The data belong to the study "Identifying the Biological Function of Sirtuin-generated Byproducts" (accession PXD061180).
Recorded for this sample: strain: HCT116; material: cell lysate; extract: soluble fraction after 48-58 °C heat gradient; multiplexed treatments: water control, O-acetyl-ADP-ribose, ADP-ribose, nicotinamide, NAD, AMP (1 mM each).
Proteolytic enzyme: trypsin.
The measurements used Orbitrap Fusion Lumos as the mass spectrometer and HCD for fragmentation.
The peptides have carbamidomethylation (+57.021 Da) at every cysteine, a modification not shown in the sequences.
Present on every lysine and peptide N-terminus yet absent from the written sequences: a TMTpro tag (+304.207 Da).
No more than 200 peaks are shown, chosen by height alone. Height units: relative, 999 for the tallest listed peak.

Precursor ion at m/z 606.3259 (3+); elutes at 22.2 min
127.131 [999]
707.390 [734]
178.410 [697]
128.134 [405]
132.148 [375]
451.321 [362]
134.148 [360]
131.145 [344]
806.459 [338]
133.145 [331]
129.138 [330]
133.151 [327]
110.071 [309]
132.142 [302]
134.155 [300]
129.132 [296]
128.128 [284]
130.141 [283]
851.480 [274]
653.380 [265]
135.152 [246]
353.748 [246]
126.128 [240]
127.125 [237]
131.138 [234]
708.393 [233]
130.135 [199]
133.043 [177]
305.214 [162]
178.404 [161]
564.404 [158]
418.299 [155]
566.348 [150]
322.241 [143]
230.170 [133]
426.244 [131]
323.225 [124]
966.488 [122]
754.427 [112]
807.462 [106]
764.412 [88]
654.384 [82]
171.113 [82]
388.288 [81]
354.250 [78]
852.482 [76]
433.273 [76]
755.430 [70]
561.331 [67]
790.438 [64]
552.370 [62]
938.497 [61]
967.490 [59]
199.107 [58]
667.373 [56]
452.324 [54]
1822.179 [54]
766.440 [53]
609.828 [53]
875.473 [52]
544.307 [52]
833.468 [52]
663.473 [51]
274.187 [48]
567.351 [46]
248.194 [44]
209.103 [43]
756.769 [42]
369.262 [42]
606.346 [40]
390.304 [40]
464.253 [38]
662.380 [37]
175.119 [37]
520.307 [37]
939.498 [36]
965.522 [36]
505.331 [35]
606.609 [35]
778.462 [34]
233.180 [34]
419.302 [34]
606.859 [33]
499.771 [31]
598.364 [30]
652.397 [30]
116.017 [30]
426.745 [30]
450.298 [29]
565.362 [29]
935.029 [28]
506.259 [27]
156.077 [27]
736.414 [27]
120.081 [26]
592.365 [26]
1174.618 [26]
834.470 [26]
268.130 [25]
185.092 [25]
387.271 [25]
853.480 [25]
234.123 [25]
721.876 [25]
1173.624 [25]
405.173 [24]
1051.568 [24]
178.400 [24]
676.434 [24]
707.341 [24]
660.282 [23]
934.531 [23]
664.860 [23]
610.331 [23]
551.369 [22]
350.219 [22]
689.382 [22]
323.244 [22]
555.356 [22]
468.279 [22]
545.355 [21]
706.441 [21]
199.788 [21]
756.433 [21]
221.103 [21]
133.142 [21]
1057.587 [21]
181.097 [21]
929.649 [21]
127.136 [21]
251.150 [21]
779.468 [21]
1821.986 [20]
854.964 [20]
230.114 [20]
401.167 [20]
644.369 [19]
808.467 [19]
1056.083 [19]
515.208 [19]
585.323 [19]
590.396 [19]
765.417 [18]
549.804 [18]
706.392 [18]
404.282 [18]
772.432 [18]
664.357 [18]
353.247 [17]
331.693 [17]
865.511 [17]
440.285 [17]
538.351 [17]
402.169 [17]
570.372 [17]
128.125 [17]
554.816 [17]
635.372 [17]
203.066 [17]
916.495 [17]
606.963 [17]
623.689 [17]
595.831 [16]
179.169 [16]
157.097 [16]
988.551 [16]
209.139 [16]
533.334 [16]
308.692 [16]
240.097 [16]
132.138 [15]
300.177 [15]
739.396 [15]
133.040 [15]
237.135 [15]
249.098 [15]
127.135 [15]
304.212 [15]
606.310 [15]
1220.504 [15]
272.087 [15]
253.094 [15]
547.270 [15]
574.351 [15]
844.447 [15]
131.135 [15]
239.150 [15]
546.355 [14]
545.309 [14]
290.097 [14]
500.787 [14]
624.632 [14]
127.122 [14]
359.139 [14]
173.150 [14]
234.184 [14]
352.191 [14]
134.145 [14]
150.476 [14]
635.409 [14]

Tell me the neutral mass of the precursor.
Neutral mass = 3 × (m/z − 1.00728) = 1815.956 Da.

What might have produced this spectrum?
LSSDVCPTSDK
How sure: 0.99

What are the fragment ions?
127.131 -> reporter ion, 707.390 -> b4+, 128.134 -> reporter ion, 132.148 -> reporter ion, 451.321 -> y1+, 134.148 -> reporter ion, 131.145 -> reporter ion, 806.459 -> b5+, 133.145 -> reporter ion, 129.138 -> reporter ion, 133.151 -> reporter ion, 132.142 -> reporter ion, 134.155 -> reporter ion, 129.132 -> reporter ion, 128.128 -> reporter ion, 130.141 -> reporter ion, 851.480 -> y5+, 653.380 -> y3+, 135.152 -> reporter ion, 126.128 -> reporter ion, 127.125 -> reporter ion, 131.138 -> reporter ion, 708.393 -> b4+ iso1, 130.135 -> reporter ion, 133.043 -> imm(C(cam)), 305.214 -> whole tag, 418.299 -> b1+, 566.348 -> y2+, 426.244 -> y5++, 966.488 -> b6+, 754.427 -> y4+, 807.462 -> b5+ iso1, 654.384 -> y3+ iso1, 852.482 -> y5+ iso1, 755.430 -> y4+ iso1, 938.497 -> a6+, 967.490 -> b6+ iso1, 452.324 -> y1+ iso1, 833.468 -> y5-H2O+, 567.351 -> y2+ iso1, 390.304 -> a1+, 939.498 -> a6+ iso1, 505.331 -> b2+, 778.462 -> a5+, 419.302 -> b1+ iso1, 426.745 -> y5++ iso1, 506.259 -> y6++, 736.414 -> y4-H2O+, 592.365 -> b3+, 834.470 -> y5-H2O+ iso1, 853.480 -> y5+ iso2, 689.382 -> b4-H2O+, 756.433 -> y4+ iso2, 133.142 -> reporter ion, 127.136 -> reporter ion, 779.468 -> a5+ iso1, 401.167 -> int. PTSD, 808.467 -> b5+ iso2, 128.125 -> reporter ion, 635.372 -> y3-H2O+, 132.138 -> reporter ion, 127.135 -> reporter ion, 272.087 -> int. SSD-H2O, 574.351 -> b3-H2O+, 131.135 -> reporter ion, 290.097 -> int. SSD, 127.122 -> reporter ion, 359.139 -> int. CPT, 134.145 -> reporter ion
Further peaks fit a co-eluting peptide: SQFVVTSNSNK (3+, m/z 607.01): 520.307 -> b2+, 565.362 -> y2+, 652.397 -> y3+, 667.373 -> b3+, 766.440 -> b4+, 865.511 -> b5+